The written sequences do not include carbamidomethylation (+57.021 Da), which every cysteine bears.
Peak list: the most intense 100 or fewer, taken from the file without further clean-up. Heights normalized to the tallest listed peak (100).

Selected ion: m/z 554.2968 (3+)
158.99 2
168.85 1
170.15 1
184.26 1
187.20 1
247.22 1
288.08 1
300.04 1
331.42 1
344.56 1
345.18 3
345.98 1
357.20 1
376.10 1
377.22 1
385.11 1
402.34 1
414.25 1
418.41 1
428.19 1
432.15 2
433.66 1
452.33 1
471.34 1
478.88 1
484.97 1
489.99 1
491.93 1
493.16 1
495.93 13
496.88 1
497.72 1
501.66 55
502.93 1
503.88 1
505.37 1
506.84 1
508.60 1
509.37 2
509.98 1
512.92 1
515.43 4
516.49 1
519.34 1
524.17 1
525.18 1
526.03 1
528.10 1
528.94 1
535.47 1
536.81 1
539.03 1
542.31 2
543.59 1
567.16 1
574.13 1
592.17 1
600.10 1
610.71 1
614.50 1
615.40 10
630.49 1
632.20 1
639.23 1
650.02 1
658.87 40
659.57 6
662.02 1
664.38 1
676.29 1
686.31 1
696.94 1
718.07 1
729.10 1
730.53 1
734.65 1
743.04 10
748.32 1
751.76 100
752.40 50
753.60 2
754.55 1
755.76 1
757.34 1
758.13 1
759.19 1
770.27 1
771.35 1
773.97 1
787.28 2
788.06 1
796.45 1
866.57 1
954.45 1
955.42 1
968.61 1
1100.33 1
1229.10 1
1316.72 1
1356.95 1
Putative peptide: SAWSEAYDHLVAAIK [almost certain]
Mods: none
Calculated monoisotopic mass: 1659.8257 Da
Share of listed intensity explained: 67%
Bonds covered: 2 of 14
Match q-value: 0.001
Order not shown by the fragments: S1-W3, E5-K15
Identified fragments: 345.18 [b3+]; 495.93 [y13-H2O+++]; 501.66 [y13+++ or y5+]; 615.40 [y11++]; 658.87 [y12++]; 743.04 [y13-H2O++]; 751.76 [y13++ or y7+]

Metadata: The specimen is from Oryza sativa. Sample details: material: undifferentiated cultured cells; extract: tryptic digest; fraction: SCX fraction 5. Protease: trypsin. Spectra were acquired on LTQ Orbitrap. Low-resolution MS/MS; allow 0.5 m/z on fragment masses.